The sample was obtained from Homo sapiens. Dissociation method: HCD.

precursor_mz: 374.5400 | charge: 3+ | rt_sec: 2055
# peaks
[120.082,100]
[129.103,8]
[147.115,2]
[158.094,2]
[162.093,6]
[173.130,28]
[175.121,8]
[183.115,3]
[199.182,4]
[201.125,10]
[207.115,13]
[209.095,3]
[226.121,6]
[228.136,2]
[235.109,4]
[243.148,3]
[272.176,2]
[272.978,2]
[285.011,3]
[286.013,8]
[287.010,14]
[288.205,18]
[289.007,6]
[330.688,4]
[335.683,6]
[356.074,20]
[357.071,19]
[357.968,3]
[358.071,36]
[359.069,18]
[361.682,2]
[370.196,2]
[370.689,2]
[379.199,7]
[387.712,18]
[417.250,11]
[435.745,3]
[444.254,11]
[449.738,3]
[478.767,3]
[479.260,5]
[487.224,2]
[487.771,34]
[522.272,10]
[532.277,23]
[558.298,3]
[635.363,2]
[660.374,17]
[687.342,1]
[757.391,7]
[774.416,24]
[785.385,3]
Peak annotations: y1 (175.121), y2 (288.205), y3 (417.250), y4 (532.277), y5 (660.374), y5^2+ (330.688), y6 (774.416), y6^2+ (387.712), y7^2+ (444.254), y8^2+ (487.771), b2 (235.109), y1-NH3 (158.094), y6-NH3 (757.391), y6-NH3^2+ (379.199), y7-NH3^2+ (435.745), y8-H2O^2+ (478.767), y8-NH3^2+ (479.260), a2 (207.115), int SL-CO (173.130), int SL-H2O (183.115), int SL (201.125), int LN (228.136), int NK (243.148), F immonium (120.082)
Rank 1: FSLNKDELR
Reliability: very strong
Modifications: none | Formula: C49H80N14O16 | Monoisotopic mass: 1120.5877 Da | Bond coverage: 8 of 8 | Protein match: Epidermal growth factor receptor kinase substrate 8 (EPS8, Q12929) | Organism: Homo sapiens | Neutral mass: 1120.598 Da